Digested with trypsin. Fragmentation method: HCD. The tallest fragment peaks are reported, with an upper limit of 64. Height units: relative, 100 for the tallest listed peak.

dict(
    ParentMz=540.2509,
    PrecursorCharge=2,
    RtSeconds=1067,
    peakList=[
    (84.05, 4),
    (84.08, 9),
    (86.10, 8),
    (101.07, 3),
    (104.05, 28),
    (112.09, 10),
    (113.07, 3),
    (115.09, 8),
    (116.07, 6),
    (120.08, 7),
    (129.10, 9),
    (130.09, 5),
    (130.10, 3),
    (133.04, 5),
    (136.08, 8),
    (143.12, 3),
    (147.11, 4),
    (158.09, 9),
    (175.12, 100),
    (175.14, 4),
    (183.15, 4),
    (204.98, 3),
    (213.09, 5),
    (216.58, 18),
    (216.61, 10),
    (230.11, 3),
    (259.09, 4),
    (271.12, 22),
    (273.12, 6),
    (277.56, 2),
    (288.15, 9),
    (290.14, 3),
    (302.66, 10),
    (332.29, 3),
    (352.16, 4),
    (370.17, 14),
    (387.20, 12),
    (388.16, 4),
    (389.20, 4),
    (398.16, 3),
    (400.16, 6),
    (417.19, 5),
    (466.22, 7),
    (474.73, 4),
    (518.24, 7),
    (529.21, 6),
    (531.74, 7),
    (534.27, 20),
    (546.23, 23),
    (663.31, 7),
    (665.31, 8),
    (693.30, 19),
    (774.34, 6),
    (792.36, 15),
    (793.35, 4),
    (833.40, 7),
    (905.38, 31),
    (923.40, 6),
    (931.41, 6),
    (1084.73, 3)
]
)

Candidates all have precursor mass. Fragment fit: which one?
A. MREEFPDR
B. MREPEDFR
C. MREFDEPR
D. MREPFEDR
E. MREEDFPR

A

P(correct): 99%
Fragment assignments: 84.05 (imm. E-H2O), 104.05 (imm. M), 112.09 (imm. R-NH3), 120.08 (imm. F), 158.09 (y1-NH3), 175.12 (y1), 213.09 (PD internal), 259.09 (EE internal), 271.12 (b2-NH3), 273.12 (y2-NH3), 288.15 (b2), 290.14 (y2), 370.17 (y3-NH3), 387.20 (y3), 388.16 (y6-NH3^2), 389.20 (a3), 400.16 (b3-NH3), 417.19 (b3), 466.22 (y7-NH3^2), 474.73 (y7^2), 518.24 (a4), 529.21 (b4-NH3), 531.74 (prec-NH3^2), 534.27 (y4), 546.23 (b4), 663.31 (y5), 665.31 (a5), 693.30 (b5), 774.34 (y6-H2O), 905.38 (b7)